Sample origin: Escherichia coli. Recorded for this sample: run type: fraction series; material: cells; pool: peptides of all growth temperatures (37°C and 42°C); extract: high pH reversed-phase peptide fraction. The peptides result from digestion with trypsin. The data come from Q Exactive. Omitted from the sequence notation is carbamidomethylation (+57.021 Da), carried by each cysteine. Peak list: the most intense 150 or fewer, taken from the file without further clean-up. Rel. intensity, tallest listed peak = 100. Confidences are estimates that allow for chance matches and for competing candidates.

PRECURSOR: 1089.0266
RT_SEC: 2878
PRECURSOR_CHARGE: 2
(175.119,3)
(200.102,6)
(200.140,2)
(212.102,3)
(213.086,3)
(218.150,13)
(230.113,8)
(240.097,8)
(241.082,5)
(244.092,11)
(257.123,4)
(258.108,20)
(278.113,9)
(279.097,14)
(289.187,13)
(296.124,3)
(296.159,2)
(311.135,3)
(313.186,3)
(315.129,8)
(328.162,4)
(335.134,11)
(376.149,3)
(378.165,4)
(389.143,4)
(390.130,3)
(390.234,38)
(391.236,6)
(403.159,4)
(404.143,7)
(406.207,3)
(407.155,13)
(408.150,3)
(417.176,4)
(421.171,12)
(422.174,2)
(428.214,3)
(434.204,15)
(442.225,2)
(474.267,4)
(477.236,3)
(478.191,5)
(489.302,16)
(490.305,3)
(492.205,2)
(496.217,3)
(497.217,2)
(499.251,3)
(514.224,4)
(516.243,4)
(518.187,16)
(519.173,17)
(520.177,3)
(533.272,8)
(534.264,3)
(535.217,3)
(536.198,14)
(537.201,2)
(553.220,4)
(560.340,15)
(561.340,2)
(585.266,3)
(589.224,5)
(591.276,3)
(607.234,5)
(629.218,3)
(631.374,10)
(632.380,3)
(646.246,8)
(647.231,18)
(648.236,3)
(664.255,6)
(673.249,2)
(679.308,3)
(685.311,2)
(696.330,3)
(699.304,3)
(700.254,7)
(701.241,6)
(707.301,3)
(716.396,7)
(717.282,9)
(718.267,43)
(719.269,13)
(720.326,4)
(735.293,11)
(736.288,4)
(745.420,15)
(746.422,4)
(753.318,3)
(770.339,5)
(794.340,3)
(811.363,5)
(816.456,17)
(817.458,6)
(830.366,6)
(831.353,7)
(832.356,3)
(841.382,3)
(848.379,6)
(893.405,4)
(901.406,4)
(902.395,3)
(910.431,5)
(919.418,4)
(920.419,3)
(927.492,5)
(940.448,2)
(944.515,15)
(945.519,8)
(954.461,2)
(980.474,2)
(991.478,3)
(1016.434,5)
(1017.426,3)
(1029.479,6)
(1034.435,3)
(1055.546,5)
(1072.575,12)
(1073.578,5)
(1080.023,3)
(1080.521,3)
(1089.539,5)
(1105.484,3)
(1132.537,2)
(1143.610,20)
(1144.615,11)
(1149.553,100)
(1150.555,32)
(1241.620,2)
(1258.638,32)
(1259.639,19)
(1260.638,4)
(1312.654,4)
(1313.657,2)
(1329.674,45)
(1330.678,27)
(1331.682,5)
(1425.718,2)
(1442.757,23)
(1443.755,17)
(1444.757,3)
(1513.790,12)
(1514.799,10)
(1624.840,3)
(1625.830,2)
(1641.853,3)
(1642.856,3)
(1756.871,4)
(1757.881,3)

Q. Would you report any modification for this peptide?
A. No modification to report.

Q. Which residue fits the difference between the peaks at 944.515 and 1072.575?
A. Peak-to-peak difference 128.060; matches glutamine (Q), residue mass 128.059.

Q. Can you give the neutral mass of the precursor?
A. Take the m/z, subtract 1.00728, multiply what remains by 2, and you get 2176.039 Da.

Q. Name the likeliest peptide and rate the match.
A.
#1 QEYDQALADAQQANAAVTAAK, very strong

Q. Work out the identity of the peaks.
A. 200.102 int(QA) | 200.140 y2-18 | 218.150 y2 | 230.113 a2 | 240.097 b2-18 | 241.082 b2-17 | 244.092 int(DQ) | 257.123 int(QQ) | 258.108 b2 | 279.097 int(YD) | 289.187 y3 | 313.186 int(QAL) | 315.129 int(DQA) | 328.162 int(AQQ) | 390.234 y4 | 391.236 y4+i | 403.159 b3-18 | 404.143 b3-17 | 407.155 int(YDQ) | 421.171 b3 | 422.174 b3+i | 428.214 int(DQAL) | 478.191 int(YDQA) | 489.302 y5 | 490.305 y5+i | 518.187 b4-18 | 519.173 b4-17 | 520.177 b4-17+i | 536.198 b4 | 537.201 b4+i | 560.340 y6 | 561.340 y6+i | 631.374 y7 | 632.380 y7+i | 646.246 b5-18 | 647.231 b5-17 | 648.236 b5-17+i | 664.255 b5 | 707.301 a6 | 717.282 b6-18 | 718.267 b6-17 | 719.269 b6-17+i | 735.293 b6 | 745.420 y8 | 746.422 y8+i | 816.456 y9 | 817.458 y9+i | 830.366 b7-18 | 831.353 b7-17 | 832.356 b7-17+i | 848.379 b7 | 901.406 b8-18 | 902.395 b8-17 | 919.418 b8 | 920.419 b8+i | 927.492 y10-17 | 944.515 y10 | 945.519 y10+i | 1016.434 b9-18 | 1034.435 b9 | 1055.546 y11-17 | 1072.575 y11 | 1073.578 y11+i | 1080.023 p-18^2 | 1080.521 p-18^2+i | 1105.484 b10 | 1143.610 y12 | 1144.615 y12+i | 1241.620 y13-17 | 1258.638 y13 | 1259.639 y13+i | 1260.638 y13+2i | 1312.654 y14-17 | 1313.657 y14-17+i | 1329.674 y14 | 1330.678 y14+i | 1331.682 y14+2i | 1442.757 y15 | 1443.755 y15+i | 1444.757 y15+2i | 1513.790 y16 | 1514.799 y16+i | 1624.840 y17-17 | 1625.830 y17-17+i | 1641.853 y17 | 1642.856 y17+i | 1756.871 y18 | 1757.881 y18+i